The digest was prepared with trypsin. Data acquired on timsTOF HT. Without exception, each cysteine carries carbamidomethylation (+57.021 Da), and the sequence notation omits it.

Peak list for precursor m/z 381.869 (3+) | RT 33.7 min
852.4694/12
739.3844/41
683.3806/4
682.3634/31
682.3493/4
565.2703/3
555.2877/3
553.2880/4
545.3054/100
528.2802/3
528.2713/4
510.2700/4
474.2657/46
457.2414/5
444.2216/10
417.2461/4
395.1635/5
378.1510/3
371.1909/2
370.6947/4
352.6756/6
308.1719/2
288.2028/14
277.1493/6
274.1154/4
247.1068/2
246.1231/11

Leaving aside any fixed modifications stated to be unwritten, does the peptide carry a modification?
No, none to report.

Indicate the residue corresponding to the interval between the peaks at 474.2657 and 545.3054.
The two peaks differ by 71.0397; this matches alanine (A), residue mass 71.0371.

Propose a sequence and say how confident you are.
QYIGHAGELR (0.99)

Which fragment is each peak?
288.2028 (y2), 417.2461 (y3), 474.2657 (y4), 545.3054 (y5), 682.3634 (y6), 739.3844 (y7), 852.4694 (y8), 457.2414 (y4-NH3), 528.2802 (y5-NH3), 274.1154 (b2-H2O), 444.2216 (b4-H2O), 308.1719 (IGH internal), 371.1909 (AGEL internal)

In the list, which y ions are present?
y2, y3, y4, y5, y6, y7 and y8.

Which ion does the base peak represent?
The peak at m/z 545.3054 is the ion y5, which here means the last 5 residues (AGELR), charge 1+.

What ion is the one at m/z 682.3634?
m/z 682.3634, ion y6, the last 6 residues (HAGELR), charge 1+.

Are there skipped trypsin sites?
Zero missed sites.